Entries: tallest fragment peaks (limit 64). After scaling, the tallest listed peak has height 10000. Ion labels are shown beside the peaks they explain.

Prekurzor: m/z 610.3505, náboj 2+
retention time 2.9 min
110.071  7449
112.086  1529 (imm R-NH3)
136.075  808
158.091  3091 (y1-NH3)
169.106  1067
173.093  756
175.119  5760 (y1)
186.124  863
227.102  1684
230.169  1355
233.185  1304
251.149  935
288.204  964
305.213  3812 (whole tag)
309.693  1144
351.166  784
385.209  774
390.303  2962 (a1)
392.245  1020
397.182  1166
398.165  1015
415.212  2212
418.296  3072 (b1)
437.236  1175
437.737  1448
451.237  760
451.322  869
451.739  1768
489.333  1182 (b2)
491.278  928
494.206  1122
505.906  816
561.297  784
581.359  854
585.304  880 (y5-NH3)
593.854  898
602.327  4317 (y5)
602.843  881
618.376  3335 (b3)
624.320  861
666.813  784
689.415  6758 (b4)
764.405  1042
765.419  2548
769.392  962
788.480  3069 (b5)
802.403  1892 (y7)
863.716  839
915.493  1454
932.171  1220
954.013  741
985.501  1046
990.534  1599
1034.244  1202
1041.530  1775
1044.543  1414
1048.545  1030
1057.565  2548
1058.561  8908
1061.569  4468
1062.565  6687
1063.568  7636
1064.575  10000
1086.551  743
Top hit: (+304.21)-LAEAVQER
Conf.: 0.95
Formula: C46[13C]7H91N13[15N]2O17
Theoretical neutral mass: 1218.6893 Da
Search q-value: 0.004
Source protein: eEF1A lysine and N-terminal methyltransferase (METTL13, Q8N6R0)
Residues: 242-249
Protein's organism: Homo sapiens
Neutral mass: 1218.686 Da

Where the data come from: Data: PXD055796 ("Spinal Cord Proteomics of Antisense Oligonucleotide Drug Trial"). The sample material stems from Homo sapiens. Recorded for this sample: run type: fraction series; material: spinal cord tissue; extract: high-pH reversed-phase peptide fraction; fraction: 55. The peptides come from proteins digested with trypsin. Fragmentation: HCD; instrument: Orbitrap Astral.